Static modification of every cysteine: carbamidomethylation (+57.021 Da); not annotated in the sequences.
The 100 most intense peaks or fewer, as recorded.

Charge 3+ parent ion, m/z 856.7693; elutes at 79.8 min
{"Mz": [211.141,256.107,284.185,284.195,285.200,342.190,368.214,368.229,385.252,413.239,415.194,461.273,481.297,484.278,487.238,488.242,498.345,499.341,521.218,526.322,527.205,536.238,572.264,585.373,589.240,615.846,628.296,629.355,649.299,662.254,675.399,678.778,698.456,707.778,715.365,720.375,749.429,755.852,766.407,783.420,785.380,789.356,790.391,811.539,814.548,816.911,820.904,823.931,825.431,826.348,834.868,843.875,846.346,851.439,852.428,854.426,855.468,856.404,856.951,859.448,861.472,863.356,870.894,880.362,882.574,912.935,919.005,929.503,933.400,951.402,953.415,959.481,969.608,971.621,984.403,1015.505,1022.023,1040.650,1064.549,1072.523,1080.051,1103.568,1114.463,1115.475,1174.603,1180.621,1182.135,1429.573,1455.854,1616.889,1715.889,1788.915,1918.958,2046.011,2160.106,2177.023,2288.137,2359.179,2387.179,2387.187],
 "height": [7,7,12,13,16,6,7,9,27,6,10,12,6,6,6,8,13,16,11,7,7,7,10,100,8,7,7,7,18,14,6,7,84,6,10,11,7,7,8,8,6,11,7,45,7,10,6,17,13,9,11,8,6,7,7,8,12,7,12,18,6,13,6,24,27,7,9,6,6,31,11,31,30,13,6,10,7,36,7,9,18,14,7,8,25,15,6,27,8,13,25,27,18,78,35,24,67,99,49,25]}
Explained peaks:
385.252,y3
498.345,y4
585.373,y5
698.456,y6
811.539,y7
882.574,y8
969.608,y9
1040.650,y10
662.254,b7
880.362,b9
951.402,b10
1114.463,b11
1429.573,b15
368.229,y3-NH3
284.185,y5-H2O++
675.399,y14-H2O++
933.400,b10-H2O
1115.475,b11 iso1
Best candidate: ATGTDTDAFAYSNGGVASALISLPLR
How sure: secure, 99%
Other candidates: none in contention
PTMs: none
Elemental formula: C112H178N30O39
Monoisotopic mass: 2567.2867 Da
Precursor mass error: -0.3 ppm

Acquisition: Sample species: Flavobacterium johnsoniae. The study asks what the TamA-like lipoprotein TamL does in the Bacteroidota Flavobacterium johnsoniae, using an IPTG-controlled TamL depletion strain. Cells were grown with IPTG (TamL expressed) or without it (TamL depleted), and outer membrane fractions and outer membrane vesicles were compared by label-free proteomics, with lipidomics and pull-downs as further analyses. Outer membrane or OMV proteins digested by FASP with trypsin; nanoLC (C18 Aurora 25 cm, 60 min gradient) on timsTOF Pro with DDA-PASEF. The sample: medium: CYE medium. Proteolysis was carried out with trypsin. Measurements were performed with timsTOF Pro as the instrument.